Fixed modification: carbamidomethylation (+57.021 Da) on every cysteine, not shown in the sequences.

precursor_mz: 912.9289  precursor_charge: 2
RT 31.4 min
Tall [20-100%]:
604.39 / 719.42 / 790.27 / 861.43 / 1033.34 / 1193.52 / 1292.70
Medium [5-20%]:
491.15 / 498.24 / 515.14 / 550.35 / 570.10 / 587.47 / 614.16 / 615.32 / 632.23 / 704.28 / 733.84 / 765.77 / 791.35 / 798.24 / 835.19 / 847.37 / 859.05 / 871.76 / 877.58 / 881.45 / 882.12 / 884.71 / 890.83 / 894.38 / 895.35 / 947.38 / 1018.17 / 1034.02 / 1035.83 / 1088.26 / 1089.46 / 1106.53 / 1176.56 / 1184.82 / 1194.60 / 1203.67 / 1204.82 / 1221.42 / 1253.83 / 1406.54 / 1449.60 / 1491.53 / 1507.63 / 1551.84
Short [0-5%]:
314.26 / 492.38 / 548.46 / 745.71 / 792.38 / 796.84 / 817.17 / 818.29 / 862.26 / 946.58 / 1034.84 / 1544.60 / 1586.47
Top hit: GM(+15.99)LTNVCTAAADINMAR
Probability correct: 99%
Close rivals: none in contention
Modifications: oxidation on M2
Chemical formula: C72H125N23O26S3
Mass error: +5.7 ppm
Intensity explained: 65%
Backbone bonds with an ion: 10 of 16
From protein: Glycerol-3-phosphate dehydrogenase [NAD(+)], glycosomal (GPD, P90593)
Location: 156-172
Protein's organism: Trypanosoma brucei
Observed mass: 1823.843 Da
Assigned peaks: y4 = 491.15 | b5-H2O = 515.14 | y5 = 604.39 | b6-H2O = 614.16 | b6 = 632.23 | y6 = 719.42 | y7 = 790.27 | y7 isotope = 791.35 | y8 = 861.43 | y8 isotope = 862.26 | b9-H2O = 946.58 | b9-NH3 = 947.38 | y10 = 1033.34 | b11-NH3 = 1089.46 | b11 = 1106.53 | y11-NH3 = 1176.56 | y11 = 1193.52 | y11 isotope = 1194.60 | b12-H2O = 1203.67 | b12-H2O isotope = 1204.82 | b12 = 1221.42 | y12 = 1292.70 | y13 = 1406.54 | y14 = 1507.63 | a15 = 1551.84

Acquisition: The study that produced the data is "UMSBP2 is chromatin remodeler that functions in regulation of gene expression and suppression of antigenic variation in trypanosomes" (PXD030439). Taxonomy: Trypanosoma brucei. Recorded for this sample: material: cell lysate; treatment: affinity pull-down with TbUMSBP2 bait; extract: high-salt eluate, SDS-PAGE gel band, tryptic digest. Proteins were cut into peptides with trypsin. Instrument used: LTQ Orbitrap. Fragmentation used: CID. Low-resolution MS/MS; allow 0.5 m/z on fragment masses.